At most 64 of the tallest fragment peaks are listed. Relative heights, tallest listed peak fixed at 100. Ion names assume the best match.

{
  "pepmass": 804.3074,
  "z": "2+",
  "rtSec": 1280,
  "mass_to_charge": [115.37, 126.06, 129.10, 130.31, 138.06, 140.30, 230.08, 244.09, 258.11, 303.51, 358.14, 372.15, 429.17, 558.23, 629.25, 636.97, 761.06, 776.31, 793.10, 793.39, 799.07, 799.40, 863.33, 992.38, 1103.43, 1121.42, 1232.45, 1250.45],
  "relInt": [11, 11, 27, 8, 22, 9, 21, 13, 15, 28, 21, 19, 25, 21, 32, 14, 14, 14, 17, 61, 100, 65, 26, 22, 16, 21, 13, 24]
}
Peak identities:
- 372.15: y3+ +HSE
- 429.17: y4+ +G
- 629.25: y6+ +AE
- 776.31: y7+ +F
- 992.38: y9+ +ES
- 1121.42: y10+ +E
- 230.08: b2+ +ND
- 358.14: b3+ +Q
- 1103.43: y10-H2O+
- 1232.45: y11-H2O+
- 258.11: AEG internal
What it could be: {"NDQEEESFAEGHSE": "99%"}
Modifications: none | Molecular formula: C64H90N18O31 | Calculated mass: 1606.6019 Da | Precursor mass error: -1.1 ppm | Explained intensity: 32% | Cleavages seen: 8 of 13 | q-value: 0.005 | Protein's organism: Homo sapiens

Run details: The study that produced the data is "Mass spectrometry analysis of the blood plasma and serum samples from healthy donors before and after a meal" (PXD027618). Material from Homo sapiens was analysed. Experimental condition: material: blood serum; clinical group: healthy; extract: endogenous peptides (below 10 kDa ultrafiltrate, C18 desalted). Proteolytic digestion was not part of the sample preparation. The mass spectrometer used for acquisition was Q Exactive HF.